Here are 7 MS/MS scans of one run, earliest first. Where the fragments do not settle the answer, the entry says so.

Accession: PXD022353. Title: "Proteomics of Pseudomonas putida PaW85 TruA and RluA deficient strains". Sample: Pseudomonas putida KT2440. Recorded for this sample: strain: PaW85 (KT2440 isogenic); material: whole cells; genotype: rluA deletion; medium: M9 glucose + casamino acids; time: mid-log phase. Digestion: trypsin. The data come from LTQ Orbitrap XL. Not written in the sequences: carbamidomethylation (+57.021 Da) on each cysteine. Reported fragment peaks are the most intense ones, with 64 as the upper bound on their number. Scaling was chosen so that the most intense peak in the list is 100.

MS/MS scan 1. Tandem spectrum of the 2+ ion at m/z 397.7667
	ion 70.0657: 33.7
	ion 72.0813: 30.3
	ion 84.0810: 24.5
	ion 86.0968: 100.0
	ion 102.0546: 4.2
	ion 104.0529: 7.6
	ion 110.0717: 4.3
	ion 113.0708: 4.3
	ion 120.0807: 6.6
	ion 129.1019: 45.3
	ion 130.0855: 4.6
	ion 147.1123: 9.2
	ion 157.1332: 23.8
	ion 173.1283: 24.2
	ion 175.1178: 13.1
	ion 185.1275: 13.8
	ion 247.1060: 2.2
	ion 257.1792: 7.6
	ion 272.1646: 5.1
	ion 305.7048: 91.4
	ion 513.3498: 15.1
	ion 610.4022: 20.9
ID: IAPPIKR (possible, 50%)
Observed mass: 793.519 Da
Peak annotations: 175.1178 [y1] | 513.3498 [y4] | 257.1792 [y4(2+)] | 610.4022 [y5] | 305.7048 [y5(2+)] | 185.1275 [b2] | 157.1332 [a2] | 70.0657 [immonium P] | 84.0810 [immonium K-NH3] | 86.0968 [immonium L/I]

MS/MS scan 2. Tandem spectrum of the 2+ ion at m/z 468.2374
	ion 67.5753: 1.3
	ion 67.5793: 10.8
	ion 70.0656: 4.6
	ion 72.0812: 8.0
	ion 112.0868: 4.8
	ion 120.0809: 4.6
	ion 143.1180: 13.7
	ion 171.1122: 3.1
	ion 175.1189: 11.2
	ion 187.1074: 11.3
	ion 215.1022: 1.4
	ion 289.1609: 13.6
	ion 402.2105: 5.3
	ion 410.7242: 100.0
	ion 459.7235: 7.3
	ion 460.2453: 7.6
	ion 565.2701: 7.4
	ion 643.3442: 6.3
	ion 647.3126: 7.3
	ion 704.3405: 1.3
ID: DVRFENR (probable, 85%)
Modified residues: none; Organism: Pseudomonas putida; Observed mass: 934.460 Da
Peak annotations: 175.1189 [y1] | 289.1609 [y2] | 565.2701 [y4] | 410.7242 [y6(2+)] | 215.1022 [b2] | 647.3126 [b5] | 704.3405 [y5-NH3] | 402.2105 [y6-NH3(2+)] | 187.1074 [a2] | 459.7235 [precursor-NH3(2+)] | 72.0812 [immonium V] | 112.0868 [immonium R-NH3] | 120.0809 [immonium F]

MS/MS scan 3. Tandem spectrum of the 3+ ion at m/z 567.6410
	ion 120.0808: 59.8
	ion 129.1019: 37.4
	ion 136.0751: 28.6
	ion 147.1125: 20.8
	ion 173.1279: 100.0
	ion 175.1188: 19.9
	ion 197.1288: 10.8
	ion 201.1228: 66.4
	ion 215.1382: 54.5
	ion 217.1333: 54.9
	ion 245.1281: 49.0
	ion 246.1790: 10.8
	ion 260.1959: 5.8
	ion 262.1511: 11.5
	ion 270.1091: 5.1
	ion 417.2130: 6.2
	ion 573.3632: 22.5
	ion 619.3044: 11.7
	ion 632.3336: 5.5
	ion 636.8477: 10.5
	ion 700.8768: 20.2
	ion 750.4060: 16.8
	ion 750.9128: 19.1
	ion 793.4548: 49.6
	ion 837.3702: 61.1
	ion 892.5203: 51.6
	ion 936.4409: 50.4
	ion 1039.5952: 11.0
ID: unknown
Observed mass: 1699.901 Da

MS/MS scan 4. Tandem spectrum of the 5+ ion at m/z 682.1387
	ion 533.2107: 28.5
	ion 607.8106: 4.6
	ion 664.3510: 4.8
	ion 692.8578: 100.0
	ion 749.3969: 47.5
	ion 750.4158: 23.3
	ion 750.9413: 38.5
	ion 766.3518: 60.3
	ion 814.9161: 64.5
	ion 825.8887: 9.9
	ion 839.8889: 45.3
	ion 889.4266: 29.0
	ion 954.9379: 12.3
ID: unassigned
Observed mass: 3405.657 Da

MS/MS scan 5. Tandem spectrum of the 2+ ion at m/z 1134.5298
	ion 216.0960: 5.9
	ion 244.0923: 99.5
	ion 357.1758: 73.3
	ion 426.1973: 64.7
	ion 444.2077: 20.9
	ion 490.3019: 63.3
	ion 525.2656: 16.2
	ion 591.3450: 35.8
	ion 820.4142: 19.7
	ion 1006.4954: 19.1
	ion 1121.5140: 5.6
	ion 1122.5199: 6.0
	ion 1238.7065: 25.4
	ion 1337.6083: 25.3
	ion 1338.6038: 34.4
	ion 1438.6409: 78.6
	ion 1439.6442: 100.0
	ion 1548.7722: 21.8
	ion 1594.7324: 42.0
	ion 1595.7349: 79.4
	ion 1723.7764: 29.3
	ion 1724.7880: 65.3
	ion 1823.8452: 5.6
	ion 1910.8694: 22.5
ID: unassigned
Observed mass: 2267.045 Da

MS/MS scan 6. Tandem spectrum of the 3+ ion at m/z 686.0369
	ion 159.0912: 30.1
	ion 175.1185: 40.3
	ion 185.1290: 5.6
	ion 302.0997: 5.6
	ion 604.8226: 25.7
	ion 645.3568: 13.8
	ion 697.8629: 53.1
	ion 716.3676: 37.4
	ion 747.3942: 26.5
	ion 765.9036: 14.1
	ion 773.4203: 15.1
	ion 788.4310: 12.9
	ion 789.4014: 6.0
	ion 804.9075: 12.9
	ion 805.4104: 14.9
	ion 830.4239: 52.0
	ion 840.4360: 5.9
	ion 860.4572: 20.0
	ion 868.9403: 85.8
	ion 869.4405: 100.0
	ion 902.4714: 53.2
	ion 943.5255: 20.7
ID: unassigned
Observed mass: 2055.089 Da

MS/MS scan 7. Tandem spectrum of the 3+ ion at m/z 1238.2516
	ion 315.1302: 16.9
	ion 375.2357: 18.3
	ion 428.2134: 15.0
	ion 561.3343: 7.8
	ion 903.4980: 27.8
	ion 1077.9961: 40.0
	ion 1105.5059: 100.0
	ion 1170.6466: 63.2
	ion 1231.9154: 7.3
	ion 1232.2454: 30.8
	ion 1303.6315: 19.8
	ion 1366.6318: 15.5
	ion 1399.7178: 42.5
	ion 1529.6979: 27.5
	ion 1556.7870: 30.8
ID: no confident match
Observed mass: 3711.733 Da